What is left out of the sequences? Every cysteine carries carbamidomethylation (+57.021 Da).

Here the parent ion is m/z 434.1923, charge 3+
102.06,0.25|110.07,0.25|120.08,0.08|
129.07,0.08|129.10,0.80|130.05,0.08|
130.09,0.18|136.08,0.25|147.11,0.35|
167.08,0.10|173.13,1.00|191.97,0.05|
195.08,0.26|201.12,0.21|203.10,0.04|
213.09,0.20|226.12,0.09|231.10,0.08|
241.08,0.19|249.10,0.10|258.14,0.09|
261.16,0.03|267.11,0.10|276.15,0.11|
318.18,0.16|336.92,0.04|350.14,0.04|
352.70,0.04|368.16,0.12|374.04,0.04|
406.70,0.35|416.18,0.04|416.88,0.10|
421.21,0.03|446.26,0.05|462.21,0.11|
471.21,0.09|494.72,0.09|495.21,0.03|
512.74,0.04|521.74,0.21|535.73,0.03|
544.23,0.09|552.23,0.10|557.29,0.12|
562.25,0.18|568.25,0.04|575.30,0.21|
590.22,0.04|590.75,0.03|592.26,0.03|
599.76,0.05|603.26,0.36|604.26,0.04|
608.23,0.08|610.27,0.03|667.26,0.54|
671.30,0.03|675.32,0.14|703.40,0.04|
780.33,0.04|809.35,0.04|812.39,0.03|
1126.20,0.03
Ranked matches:
1. EETEHLEN[+0.9840]GNK 0.99
PTMs: deamidation on N8
Chemical formula: C52H81N15O24
Precursor error: -2.2 ppm
Share of listed intensity explained: 41%
Bond coverage: 7 of 10
Source protein: Erbin (ERBIN, Q96RT1)
Organism: Homo sapiens
Fragment annotation: 129.10: y1-H2O | 147.11: y1 | 406.70: y7²⁺ | 102.06: a1 | 110.07: H immonium | 521.74: y9²⁺ | 241.08: b2-H2O | 562.25: y5 | 130.09: y1-NH3 | 318.18: y3 | 368.16: int. TEH | 462.21: y8-H2O²⁺ | 544.23: y5-H2O | 471.21: y8²⁺ | 231.10: a2 | 608.23: b5-H2O | 512.74: y9-H2O²⁺ | 416.18: y4-NH3 | 261.16: y2 | 812.39: y7

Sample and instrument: Taxon: Homo sapiens. Sample details: material: colorectal tissue, microdissected cells (FFPE); clinical group: normal mucosa. Digestion was done with trypsin. Method used for fragmentation: HCD.